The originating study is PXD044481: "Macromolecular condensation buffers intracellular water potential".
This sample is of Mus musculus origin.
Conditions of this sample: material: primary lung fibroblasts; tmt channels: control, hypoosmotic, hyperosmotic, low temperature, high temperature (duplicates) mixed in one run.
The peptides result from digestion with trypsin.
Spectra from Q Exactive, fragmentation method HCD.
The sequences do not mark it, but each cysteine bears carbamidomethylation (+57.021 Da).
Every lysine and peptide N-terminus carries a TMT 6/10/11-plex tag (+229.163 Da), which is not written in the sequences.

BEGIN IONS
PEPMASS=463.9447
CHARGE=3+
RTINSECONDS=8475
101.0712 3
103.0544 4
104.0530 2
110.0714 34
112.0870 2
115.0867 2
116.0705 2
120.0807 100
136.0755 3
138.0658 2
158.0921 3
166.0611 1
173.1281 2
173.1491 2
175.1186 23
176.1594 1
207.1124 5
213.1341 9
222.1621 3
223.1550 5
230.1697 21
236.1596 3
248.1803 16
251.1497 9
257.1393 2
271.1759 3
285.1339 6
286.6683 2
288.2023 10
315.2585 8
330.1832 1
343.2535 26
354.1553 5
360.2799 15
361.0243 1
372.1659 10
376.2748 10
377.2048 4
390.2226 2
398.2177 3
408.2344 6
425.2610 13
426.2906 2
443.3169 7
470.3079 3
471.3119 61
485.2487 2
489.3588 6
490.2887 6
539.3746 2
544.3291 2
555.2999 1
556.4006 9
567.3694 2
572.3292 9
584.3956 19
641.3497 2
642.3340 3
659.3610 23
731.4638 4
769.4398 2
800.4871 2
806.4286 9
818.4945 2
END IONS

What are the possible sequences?
LQLFSFHLR (very high, 99%)

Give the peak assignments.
{"imm. Q": 101.0712, "imm. H": 110.0714, "imm. R-NH3": 112.0870, "imm. F": 120.0807, "y1-NH3": 158.0921, "y1": 175.1186, "y3^2+": 213.1341, "int. HL-CO": 223.1550, "cleaved tag": 230.1697, "int. HL": 251.1497, "int. FH-CO": 257.1393, "y2-NH3": 271.1759, "int. FH": 285.1339, "y4^2+": 286.6683, "y2": 288.2023, "a1": 315.2585, "y5^2+": 330.1832, "b1": 343.2535, "int. SFH-H2O": 354.1553, "int. SFH": 372.1659, "int. FHL": 398.2177, "y3-NH3": 408.2344, "y3": 425.2610, "a2": 443.3169, "b2": 471.3119, "int. SFHL": 485.2487, "y4-NH3": 555.2999, "a3": 556.4006, "b3-NH3": 567.3694, "y4": 572.3292, "b3": 584.3956, "y5-H2O": 641.3497, "y5-NH3": 642.3340, "y5": 659.3610, "b4": 731.4638, "b5-H2O": 800.4871, "y6": 806.4286, "b5": 818.4945}

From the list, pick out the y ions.
y1, y2, y3, y4, y5 and y6.

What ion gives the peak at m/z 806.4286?
Ion: y6. m/z: 806.4286. Corresponds to the last 6 residues (FSFHLR), charge 1+.

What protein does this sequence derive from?
Interferon-activable protein 202 (Ifi202, Q9R002), residues 216 to 224; the same sequence is also encoded elsewhere (other genes: 1).